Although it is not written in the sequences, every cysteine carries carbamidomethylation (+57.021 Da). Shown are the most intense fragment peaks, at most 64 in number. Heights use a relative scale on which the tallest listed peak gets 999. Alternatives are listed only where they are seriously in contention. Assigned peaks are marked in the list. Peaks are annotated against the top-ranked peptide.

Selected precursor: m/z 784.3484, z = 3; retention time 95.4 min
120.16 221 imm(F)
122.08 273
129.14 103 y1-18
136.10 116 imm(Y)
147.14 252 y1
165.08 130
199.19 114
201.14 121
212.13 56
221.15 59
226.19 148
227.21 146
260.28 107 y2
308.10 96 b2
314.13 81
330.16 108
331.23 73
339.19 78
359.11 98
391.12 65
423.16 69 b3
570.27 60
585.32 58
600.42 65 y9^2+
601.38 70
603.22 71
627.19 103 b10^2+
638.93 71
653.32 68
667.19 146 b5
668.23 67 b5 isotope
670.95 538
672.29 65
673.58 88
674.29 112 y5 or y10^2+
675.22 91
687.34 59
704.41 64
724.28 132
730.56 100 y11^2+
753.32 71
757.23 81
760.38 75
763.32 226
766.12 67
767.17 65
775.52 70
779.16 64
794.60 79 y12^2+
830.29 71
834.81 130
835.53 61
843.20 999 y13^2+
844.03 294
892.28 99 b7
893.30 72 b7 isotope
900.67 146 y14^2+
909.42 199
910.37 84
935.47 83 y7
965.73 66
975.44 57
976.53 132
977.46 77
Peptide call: M[+15.9949]CDEDPQLFTYNFREELK 99%
Modifications: oxidation on M1; Calculated monoisotopic mass: 2350.0246 Da; Precursor error: -0.5 ppm; Cleavages seen: 11 of 17; Organism: Mus musculus; Measured neutral mass: 2350.023 Da; Order not fixed by the main ion series: M1-C2, L8-F9, N12-E16

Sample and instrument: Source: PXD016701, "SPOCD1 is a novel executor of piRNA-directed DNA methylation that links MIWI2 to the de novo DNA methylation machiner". In terms of species, the sample is from Mus musculus. Sample conditions: material: foetal testis; time: embryonic day 16.5; genotype: wild type; treatment: benzonase; extract: anti-HA immunoprecipitation. The digestion used trypsin. Tandem mass spectra were obtained on Orbitrap Fusion Lumos by means of HCD fragmentation. Fragment tolerance: 0.5 m/z.